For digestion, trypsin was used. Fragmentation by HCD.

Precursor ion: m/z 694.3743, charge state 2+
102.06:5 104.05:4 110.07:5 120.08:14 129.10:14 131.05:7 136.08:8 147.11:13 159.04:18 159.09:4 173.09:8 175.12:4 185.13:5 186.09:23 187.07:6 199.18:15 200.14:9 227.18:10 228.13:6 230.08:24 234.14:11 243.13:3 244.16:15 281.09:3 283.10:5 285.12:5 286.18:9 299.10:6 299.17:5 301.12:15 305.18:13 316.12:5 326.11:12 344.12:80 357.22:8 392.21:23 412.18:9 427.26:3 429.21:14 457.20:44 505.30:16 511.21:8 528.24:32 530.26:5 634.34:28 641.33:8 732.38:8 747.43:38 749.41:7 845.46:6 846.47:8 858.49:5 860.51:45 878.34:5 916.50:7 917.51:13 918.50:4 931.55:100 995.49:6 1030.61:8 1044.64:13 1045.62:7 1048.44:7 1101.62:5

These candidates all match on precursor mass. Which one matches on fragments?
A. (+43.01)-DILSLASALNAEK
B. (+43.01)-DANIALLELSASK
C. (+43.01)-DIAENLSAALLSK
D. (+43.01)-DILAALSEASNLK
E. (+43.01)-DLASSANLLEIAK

Pick B, (+43.01)-DANIALLELSASK. How many b and y ions does each candidate match? 4 for A, 16 for B, 3 for C, 2 for D and 2 for E.

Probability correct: 99%
Peak labels: {"102.06": "immonium E", "129.10": "y1-H2O", "131.05": "a1", "147.11": "y1", "159.04": "b1", "185.13": "int IA", "186.09": "int AN", "199.18": "int LL-CO", "200.14": "int NI-CO", "227.18": "int LL", "228.13": "int NI", "230.08": "b2", "234.14": "y2", "243.13": "int LE", "299.17": "int ANI", "305.18": "y3", "316.12": "a3", "326.11": "b3-H2O", "344.12": "b3", "392.21": "y4", "427.26": "int ALLE", "429.21": "a4", "457.20": "b4", "505.30": "y5", "511.21": "b5-NH3", "528.24": "b5", "634.34": "y6", "641.33": "b6", "747.43": "y7", "860.51": "y8", "931.55": "y9", "1044.64": "y10"}